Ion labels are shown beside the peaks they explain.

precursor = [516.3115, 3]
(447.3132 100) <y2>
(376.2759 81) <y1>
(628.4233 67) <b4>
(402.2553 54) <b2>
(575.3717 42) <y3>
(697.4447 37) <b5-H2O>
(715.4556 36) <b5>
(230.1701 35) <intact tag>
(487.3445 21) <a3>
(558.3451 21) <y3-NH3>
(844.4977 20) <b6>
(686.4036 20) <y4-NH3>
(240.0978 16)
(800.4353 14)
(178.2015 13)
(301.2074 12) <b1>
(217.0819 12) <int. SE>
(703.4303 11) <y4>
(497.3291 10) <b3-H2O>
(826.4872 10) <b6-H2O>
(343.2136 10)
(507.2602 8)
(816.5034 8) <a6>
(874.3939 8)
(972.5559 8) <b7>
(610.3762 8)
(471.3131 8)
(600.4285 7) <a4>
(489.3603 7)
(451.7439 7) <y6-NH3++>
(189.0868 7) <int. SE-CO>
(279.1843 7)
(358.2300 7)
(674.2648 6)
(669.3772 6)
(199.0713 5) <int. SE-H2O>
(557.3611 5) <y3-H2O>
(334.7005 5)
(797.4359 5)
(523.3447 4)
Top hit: [+229.1629]-ATIISEQQAK[+229.1629] (0.99)
Modifications: a TMT 6/10/11-plex tag on the N-terminus and a TMT 6/10/11-plex tag on K10; Mass error: -0.3 ppm; Explained intensity: 83%; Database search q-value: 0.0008; Measured neutral mass: 1545.913 Da; Order taken from the database: none

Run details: Organism of origin: Mus musculus. Recorded for this sample: run type: fraction series; material: liver; genotype: Hlcs floxed; time: 24 h fasted; tmt mix: eGFP-injected control and iCre-injected Hlcs liver knockout; fraction: 4. Proteolysis: trypsin. Which instrument and fragmentation? Orbitrap Fusion Lumos and HCD.